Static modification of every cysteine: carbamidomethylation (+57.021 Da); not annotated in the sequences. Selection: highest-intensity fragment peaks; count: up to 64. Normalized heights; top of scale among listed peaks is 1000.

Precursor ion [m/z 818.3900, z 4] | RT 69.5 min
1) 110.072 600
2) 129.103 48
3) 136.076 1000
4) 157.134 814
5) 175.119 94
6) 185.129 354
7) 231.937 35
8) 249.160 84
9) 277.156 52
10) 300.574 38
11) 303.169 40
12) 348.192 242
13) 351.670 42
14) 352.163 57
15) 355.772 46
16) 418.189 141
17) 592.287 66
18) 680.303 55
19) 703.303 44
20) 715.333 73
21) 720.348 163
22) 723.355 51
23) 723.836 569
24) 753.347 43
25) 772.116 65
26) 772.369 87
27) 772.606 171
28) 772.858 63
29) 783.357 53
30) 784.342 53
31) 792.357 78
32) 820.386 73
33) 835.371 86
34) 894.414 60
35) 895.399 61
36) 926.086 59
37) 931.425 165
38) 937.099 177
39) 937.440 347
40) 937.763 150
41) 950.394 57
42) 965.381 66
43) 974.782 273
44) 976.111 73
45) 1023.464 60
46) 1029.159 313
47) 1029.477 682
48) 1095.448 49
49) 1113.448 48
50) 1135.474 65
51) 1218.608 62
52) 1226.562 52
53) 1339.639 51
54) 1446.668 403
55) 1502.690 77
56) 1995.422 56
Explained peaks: 175.119 -> y1 +R, 592.287 -> y4 +ECK, 720.348 -> y5 +Q, 835.371 -> y6 +D, 418.189 -> y6++, 950.394 -> y7 +D, 1135.474 -> y9 +NA, 1446.668 -> y12 +PTL, 723.836 -> y12++, 792.357 -> y13++ +H, 937.440 -> y23+++, 1029.477 -> y25+++ +YL, 185.129 -> b2 +AL, 348.192 -> b3 +Y, 723.355 -> b12++, 1218.608 -> b21++, 351.670 -> y5-H2O++, 352.163 -> y5-NH3++, 715.333 -> y12-NH3++, 783.357 -> y13-H2O++, 157.134 -> a2, 249.160 -> LY-CO internal, 277.156 -> LY internal, 110.072 -> immonium H, 136.076 -> immonium Y
Match: ALYLQQ[+0.9840]RPEDETELHPTLNADDQECKR - unlikely / ALYLQ[+0.9840]QRPEDETELHPTLNADDQECKR - unlikely / ALYLQQRPEDETELHPTLNADDQECKR isolated at M+1 - unlikely
Protein: Serine-protein kinase ATM (ATM, Q13315) | Protein positions: 2967-2993 | Taxon: Homo sapiens

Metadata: The sample is from Homo sapiens. The sample: material: peripheral blood mononuclear cells; treatment: inflammatory stimulation plus dexamethasone; extract: nuclear proteins; method: Q Exactive LC-MS/MS. Enzyme: trypsin. Fragmented using HCD.